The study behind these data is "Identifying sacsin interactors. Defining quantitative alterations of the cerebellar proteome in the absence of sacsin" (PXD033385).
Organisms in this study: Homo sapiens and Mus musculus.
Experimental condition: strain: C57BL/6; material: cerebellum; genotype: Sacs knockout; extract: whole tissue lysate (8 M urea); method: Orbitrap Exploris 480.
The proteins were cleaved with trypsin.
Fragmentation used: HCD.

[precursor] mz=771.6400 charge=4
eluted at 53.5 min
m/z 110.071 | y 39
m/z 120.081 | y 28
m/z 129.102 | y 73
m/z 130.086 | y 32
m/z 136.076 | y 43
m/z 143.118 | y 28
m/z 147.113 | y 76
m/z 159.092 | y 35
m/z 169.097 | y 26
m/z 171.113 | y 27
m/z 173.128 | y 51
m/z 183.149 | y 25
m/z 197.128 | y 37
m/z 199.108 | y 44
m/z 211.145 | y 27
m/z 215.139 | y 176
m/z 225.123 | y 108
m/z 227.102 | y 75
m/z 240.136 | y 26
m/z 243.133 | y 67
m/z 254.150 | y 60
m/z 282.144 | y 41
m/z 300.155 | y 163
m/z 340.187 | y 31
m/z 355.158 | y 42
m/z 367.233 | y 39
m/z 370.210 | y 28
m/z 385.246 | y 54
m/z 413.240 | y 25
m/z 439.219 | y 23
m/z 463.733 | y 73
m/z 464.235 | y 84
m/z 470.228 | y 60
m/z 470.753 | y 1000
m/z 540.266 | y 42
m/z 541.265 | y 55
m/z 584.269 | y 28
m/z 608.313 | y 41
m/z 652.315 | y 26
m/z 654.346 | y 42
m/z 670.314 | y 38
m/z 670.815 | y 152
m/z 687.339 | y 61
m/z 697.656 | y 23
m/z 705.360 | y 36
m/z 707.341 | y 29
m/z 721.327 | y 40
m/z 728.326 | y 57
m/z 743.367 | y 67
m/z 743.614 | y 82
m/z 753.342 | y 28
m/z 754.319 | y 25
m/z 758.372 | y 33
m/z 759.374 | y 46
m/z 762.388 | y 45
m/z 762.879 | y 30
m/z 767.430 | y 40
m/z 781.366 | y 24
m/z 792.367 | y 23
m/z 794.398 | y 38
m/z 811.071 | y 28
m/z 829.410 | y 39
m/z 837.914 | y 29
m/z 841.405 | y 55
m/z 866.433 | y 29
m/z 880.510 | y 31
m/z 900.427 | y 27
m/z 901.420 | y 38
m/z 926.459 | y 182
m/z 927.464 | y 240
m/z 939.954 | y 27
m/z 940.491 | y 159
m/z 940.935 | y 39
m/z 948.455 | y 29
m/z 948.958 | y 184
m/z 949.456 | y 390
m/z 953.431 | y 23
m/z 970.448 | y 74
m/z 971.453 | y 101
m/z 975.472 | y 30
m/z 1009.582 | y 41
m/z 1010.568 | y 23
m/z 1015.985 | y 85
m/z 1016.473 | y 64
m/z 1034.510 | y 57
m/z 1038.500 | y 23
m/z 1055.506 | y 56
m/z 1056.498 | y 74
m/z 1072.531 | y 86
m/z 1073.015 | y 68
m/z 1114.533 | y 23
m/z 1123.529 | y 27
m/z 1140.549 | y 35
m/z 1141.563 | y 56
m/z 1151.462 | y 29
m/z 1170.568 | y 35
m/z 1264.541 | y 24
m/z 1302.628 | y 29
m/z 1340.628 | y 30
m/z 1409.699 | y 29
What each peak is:
147.113,y1
687.339,y5
940.491,y7
470.753,y7 2+
1055.506,y8
1409.699,y12
705.360,y12 2+
762.388,y13 2+
866.433,y15 2+
697.656,y18 3+
743.367,y26 4+
211.145,b2
340.187,b3
654.346,b6
767.430,b7
880.510,b8
837.914,b15 2+
1072.531,b20 2+
129.102,y1-H2O
130.086,y1-NH3
670.314,y5-NH3
1038.500,y8-NH3
829.410,b15-NH3 2+
183.149,a2
470.228,internal PTGVD
608.313,internal PRPEQ
794.398,internal PRPEQW
110.071,immonium H
159.092,immonium W
743.614,y26 4+ M+1
Assignment: IPEQSVLLLHAC(+47.98)AHNPTGVDPRPEQWK [fairly confident]
Modifications: trioxidation on C12; Theoretical neutral mass: 3082.5295 Da; Precursor error: +0.5 ppm; Explained intensity: 36%